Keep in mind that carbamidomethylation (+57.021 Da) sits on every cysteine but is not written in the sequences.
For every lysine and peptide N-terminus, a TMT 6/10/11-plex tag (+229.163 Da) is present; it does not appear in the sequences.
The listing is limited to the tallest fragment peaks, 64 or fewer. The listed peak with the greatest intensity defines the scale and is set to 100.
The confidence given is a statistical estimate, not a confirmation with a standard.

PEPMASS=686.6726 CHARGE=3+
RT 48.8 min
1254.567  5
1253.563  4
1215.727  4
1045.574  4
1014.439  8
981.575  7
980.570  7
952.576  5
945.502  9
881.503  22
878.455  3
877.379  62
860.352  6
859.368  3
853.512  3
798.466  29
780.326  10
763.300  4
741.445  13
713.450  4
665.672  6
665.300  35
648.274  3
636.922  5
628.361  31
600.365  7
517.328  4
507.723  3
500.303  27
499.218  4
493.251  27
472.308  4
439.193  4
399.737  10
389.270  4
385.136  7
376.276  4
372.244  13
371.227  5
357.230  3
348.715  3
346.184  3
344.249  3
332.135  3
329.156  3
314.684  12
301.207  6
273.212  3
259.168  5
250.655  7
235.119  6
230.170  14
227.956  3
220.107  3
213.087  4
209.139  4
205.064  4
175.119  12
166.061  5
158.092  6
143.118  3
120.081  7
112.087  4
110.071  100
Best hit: AAQQLGM[+15.9949]VHPDGDFNGR (confidence 99%)
Modifications: oxidation on M7
Matched intensity: 83%
Cleavages seen: 14 of 16
Interpreted peaks: 110.071 = immonium H, 112.087 = immonium R-NH3, 120.081 = immonium F, 158.092 = y1-NH3+, 175.119 = y1+, 205.064 = internal GM[+15.9949], 213.087 = internal PD, 230.170 = cleaved tag, 235.119 = internal HP, 273.212 = a1+, 301.207 = b1+, 329.156 = y3-NH3+, 344.249 = a2+, 346.184 = y3+, 372.244 = b2+, 385.136 = internal PDGD, 439.193 = y8++, 472.308 = a3+, 493.251 = y4+, 500.303 = b3+, 507.723 = y9++, 600.365 = a4+, 628.361 = b4+, 648.274 = y6-NH3+, 665.300 = y6+, 713.450 = a5+, 741.445 = b5+, 763.300 = y7-NH3+, 780.326 = y7+, 798.466 = b6+, 859.368 = y8-H2O+, 860.352 = y8-NH3+, 877.379 = y8+, 881.503 = b7-CH4SO+, 945.502 = b7+, 980.570 = b8-CH4SO+, 981.575 = b8-CH4SO+ isotope, 1014.439 = y9+, 1253.563 = y12-CH4SO+, 1254.567 = y12-CH4SO+ isotope

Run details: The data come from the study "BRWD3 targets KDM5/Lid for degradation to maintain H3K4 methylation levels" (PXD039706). The analysed material came from Drosophila melanogaster. The sample: material: embryos; time: 18-24 h after egg laying; extract: anti-HA immunoprecipitation; mixed conditions: BRWD3-HA IP and Oregon-R control IP, 3 replicates each. Cleavage enzyme: trypsin. Which instrument and fragmentation? Orbitrap Fusion and HCD.